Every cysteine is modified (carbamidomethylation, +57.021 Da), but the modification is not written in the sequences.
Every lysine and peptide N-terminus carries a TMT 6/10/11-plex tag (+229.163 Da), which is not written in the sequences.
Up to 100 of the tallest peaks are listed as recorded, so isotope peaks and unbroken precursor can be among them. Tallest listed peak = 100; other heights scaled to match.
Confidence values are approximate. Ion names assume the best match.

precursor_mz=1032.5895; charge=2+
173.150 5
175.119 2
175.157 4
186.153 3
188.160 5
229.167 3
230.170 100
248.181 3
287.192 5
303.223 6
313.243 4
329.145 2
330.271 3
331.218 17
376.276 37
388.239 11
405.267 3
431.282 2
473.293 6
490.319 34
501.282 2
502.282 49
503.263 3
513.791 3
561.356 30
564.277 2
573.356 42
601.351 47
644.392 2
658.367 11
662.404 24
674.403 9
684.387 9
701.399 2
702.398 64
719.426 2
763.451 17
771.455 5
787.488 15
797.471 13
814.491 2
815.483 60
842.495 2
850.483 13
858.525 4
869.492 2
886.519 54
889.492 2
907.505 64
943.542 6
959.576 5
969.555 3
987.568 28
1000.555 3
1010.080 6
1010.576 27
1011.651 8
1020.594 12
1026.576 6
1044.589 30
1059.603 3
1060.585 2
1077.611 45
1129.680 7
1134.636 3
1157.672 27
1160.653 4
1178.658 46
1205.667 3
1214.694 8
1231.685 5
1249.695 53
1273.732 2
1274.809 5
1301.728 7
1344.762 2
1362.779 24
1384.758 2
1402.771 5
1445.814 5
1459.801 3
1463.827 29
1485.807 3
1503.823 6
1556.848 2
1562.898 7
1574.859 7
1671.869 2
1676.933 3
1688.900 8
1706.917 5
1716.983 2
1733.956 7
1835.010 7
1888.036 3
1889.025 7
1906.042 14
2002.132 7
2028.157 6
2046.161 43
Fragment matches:
mz,ion
376.276,y1
490.319,y2
561.356,y3
662.404,y4
763.451,y5
850.483,y6
907.505,y7
1020.594,y8
1077.611,y9
1178.658,y10
1249.695,y11
1362.779,y12
1463.827,y13
1562.898,y14
1676.933,y15
1733.956,y16
331.218,b1
388.239,b2
502.282,b3
601.351,b4
702.398,b5
815.483,b6
886.519,b7
987.568,b8
1044.589,b9
1157.672,b10
1214.694,b11
1301.728,b12
1402.771,b13
1503.823,b14
1574.859,b15
1688.900,b16
473.293,y2-NH3
644.392,y4-H2O
889.492,y7-H2O
1059.603,y9-H2O
1060.585,y9-NH3
1160.653,y10-H2O
1231.685,y11-H2O
1344.762,y12-H2O
1445.814,y13-H2O
684.387,b5-H2O
797.471,b6-H2O
869.492,b7-NH3
969.555,b8-H2O
1026.576,b9-H2O
1384.758,b13-H2O
1485.807,b14-H2O
1556.848,b15-H2O
1671.869,b16-NH3
303.223,a1
573.356,a4
674.403,a5
787.488,a6
858.525,a7
959.576,a8
1129.680,a10
1273.732,a12
230.170,whole tag
ID: TGNVTLATGIGSTTANK (prob. 0.99)
PTMs: only the fixed ones
Calculated mass: 2063.1628 Da
Intensity explained: 83%
Cleavages seen: 16 of 16
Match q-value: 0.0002
Observed mass: 2063.164 Da
Order not shown by the fragments: none

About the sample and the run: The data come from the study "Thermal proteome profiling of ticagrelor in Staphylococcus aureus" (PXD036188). Organism(s): Staphylococcus aureus. Experimental condition: tmt mix: ticagrelor doses and temperatures (2D thermal proteome profiling). Enzyme used for proteolysis: trypsin. Data acquired on Q Exactive.